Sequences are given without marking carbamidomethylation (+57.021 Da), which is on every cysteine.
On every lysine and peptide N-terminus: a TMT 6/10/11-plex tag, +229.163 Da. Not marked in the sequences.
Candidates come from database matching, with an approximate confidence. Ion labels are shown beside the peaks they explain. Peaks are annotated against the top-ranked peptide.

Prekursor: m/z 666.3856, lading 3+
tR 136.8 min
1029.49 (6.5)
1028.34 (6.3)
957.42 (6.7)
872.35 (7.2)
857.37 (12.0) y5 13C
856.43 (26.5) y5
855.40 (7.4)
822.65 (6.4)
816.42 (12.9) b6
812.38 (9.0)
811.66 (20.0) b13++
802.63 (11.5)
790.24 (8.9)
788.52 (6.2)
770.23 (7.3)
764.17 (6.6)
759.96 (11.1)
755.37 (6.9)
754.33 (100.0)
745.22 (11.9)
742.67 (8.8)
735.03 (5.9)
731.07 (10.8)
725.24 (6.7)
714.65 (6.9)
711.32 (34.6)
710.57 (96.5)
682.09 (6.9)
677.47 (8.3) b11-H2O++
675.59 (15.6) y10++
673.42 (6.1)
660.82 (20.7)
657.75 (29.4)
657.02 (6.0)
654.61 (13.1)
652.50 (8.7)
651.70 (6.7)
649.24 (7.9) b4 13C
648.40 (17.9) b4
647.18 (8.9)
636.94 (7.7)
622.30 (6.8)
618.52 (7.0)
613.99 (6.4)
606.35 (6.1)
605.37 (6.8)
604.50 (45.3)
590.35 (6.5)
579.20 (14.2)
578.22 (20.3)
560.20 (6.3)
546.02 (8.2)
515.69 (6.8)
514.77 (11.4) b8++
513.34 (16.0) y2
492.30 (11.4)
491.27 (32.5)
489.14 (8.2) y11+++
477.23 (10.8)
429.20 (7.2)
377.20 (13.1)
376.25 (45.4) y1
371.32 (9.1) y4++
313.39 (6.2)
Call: FVGDPALVLN[+0.9840]DIHK [very likely]
Elemental formula: C87[13C]8H151N19[15N]2O25
Error: -2.5 ppm
Intensity explained: 23%
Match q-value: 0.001
From protein: Dystroglycan 1 (DAG1, Q14118)
Location: 612-625
Organism: Homo sapiens
Residues the ladder does not order: F1-G3, P5-A6, L7-V8, D11-I12

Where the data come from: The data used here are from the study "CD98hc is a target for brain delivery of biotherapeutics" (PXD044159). Taxonomy: Homo sapiens. Proteolysis: trypsin. Data were collected with CID fragmentation on Orbitrap Fusion. Low-resolution MS/MS; allow 0.5 m/z on fragment masses.